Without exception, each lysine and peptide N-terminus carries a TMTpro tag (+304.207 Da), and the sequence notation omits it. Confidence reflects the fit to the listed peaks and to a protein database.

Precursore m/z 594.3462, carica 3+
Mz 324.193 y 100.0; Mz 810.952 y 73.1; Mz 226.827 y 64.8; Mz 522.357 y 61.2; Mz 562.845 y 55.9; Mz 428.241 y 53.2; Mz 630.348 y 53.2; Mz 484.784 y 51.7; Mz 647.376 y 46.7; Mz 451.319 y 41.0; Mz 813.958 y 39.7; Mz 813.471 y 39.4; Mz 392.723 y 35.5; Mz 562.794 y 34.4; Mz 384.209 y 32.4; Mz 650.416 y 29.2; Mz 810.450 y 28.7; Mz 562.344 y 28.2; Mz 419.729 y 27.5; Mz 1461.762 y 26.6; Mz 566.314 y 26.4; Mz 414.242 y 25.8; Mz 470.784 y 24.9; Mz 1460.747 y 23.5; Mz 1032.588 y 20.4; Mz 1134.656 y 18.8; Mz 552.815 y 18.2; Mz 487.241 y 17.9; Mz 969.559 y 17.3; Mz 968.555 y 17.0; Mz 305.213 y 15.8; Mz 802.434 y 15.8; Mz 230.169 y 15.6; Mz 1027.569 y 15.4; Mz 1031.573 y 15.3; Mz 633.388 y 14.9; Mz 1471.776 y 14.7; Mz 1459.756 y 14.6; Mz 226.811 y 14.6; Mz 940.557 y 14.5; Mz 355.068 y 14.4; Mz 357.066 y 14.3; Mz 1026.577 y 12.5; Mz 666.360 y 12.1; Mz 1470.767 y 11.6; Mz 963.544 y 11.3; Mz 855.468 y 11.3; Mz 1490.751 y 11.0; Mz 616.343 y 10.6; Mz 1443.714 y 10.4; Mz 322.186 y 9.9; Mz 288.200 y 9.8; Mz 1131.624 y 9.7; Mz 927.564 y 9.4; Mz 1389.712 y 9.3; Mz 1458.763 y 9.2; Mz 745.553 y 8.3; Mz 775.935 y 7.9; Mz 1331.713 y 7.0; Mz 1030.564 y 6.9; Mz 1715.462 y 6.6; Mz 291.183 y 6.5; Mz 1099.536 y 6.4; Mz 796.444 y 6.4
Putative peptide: RADHALYQAK
Confidence: 99%
Mods: only the fixed ones | Monoisotopic mass: 1780.0241 Da | Precursor error: -4.1 ppm | Intensity explained: 49% | Cleavages seen: 7 of 9 | Neutral mass: 1780.017 Da
Annotated peaks: 305.213: tag ion, 322.186: int HAL, 324.193: b3²⁺, 384.209: b4-NH3²⁺, 392.723: b4²⁺, 419.729: b5-NH3²⁺, 428.241: b5²⁺, 451.319: y1, 484.784: b6²⁺, 522.357: y2, 566.314: b7²⁺, 616.343: y8-H2O²⁺, 630.348: b8²⁺, 633.388: y3-NH3, 647.376: b3, 650.416: y3, 796.444: y4-NH3, 813.471: y4, 855.468: b5, 940.557: a6, 968.555: b6, 969.559: b6 isotope, 1131.624: b7, 1134.656: y7

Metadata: The origin of the sample is Bdellovibrio bacteriovorus HD100. The sample: strain: HD100 and K-12 MG1655; material: cell pellet; genotype: wild type; medium: Ca/HEPES buffer. For digestion, trypsin was used. Data acquired on Orbitrap Fusion Lumos.